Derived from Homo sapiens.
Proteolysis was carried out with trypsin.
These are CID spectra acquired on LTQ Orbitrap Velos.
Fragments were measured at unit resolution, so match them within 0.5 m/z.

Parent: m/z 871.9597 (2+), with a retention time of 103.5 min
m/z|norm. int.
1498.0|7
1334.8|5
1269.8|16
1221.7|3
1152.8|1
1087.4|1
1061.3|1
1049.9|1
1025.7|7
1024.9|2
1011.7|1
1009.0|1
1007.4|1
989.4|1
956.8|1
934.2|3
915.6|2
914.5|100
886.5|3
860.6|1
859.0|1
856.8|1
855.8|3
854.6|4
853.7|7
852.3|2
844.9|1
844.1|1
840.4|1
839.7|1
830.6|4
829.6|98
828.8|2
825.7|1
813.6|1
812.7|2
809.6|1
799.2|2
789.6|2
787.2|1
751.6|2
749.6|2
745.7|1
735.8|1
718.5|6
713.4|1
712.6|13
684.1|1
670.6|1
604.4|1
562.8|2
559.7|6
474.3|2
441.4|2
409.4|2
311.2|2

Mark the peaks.
311.2 = b2; 409.4 = y3; 474.3 = b3; 718.5 = b5; 829.6 = y7; 830.6 = y7 iso1; 886.5 = a7; 914.5 = b7; 915.6 = b7 iso1; 1025.7 = y9; 1221.7 = b10; 1269.8 = y11; 1334.8 = b11; 1498.0 = b12

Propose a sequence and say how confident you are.
* YFYPFPVPPLLYQV 99%